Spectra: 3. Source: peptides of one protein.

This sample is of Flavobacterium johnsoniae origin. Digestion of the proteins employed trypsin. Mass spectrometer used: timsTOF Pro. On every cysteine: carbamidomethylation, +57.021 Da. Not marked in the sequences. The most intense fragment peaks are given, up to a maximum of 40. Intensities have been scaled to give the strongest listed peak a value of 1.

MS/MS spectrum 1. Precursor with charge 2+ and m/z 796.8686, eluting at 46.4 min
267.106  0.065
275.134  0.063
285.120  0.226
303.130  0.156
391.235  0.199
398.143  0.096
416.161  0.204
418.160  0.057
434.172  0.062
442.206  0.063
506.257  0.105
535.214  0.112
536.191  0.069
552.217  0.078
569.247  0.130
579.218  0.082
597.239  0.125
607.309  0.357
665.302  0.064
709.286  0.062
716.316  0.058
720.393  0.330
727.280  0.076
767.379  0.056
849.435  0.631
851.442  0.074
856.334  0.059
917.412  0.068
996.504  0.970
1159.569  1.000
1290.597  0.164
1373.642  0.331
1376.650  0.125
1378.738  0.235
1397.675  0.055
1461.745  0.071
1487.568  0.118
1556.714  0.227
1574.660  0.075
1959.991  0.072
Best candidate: NSTMYFEITDFPK
Conf.: very high, 99%
Lower-ranked matches: none close
Matched peaks: 391.24 = y(3); 506.26 = y(4); 607.31 = y(5); 720.39 = y(6); 849.44 = y(7); 996.50 = y(8); 1159.57 = y(9); 1290.60 = y(10); 303.13 = b(3); 434.17 = b(4); 597.24 = b(5); 1373.64 = y(11)-H2O; 285.12 = b(3)-H2O; 416.16 = b(4)-H2O; 579.22 = b(5)-H2O; 727.28 = b(6)-NH3; 275.13 = a(3)

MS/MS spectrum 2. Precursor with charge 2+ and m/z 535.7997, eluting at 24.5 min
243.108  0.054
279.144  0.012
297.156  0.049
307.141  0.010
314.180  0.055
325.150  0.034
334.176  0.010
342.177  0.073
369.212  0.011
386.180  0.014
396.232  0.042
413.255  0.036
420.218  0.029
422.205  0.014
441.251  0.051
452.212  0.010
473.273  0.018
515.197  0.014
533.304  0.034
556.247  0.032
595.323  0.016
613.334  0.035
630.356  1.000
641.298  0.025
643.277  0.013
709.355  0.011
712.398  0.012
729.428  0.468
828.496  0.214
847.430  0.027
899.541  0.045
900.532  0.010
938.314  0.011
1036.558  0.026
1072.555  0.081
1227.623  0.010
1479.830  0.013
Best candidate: GNAVVPLTGSR
Conf.: very high, 99%
Lower-ranked matches: none close
Matched peaks: 420.22 = y(4); 533.30 = y(5); 630.36 = y(6); 729.43 = y(7); 828.50 = y(8); 899.54 = y(9); 243.11 = b(3); 342.18 = b(4); 441.25 = b(5); 613.33 = y(6)-NH3; 712.40 = y(7)-NH3; 325.15 = b(4)-NH3; 314.18 = a(4); 369.21 = int PLTG

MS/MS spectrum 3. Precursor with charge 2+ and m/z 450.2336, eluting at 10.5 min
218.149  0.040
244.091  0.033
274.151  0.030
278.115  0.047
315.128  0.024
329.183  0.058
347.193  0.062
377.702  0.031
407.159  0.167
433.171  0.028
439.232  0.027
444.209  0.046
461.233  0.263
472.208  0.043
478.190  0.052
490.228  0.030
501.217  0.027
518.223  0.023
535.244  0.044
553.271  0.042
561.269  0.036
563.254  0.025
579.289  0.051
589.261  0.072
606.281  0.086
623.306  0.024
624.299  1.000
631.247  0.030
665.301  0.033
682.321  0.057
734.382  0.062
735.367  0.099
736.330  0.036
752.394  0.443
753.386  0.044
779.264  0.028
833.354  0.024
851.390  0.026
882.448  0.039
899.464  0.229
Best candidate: FKYNEAK
Conf.: very high, 99%
Lower-ranked matches: none close
Matched peaks: 218.15 = y(2); 347.19 = y(3); 461.23 = y(4); 624.30 = y(5); 752.39 = y(6); 439.23 = b(3); 553.27 = b(4); 682.32 = b(5); 329.18 = y(3)-H2O; 444.21 = y(4)-NH3; 606.28 = y(5)-H2O; 734.38 = y(6)-H2O; 735.37 = y(6)-NH3; 665.30 = b(5)-NH3; 736.33 = b(6)-NH3; 899.46 = parent; 244.09 = int NE; 278.12 = int YN; 315.13 = int NEA; 478.19 = int YNEA

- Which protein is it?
  Peptidase M1 membrane alanine aminopeptidase domain-containing protein (SAMN05444388_104142, A0A1M5MDU4).

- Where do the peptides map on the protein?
  GNAVVPLTGSR (121-131), NSTMYFEITDFPK (697-709), FKYNEAK (731-737).

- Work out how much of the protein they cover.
  They account for 31 of the protein's 756 residues (4%).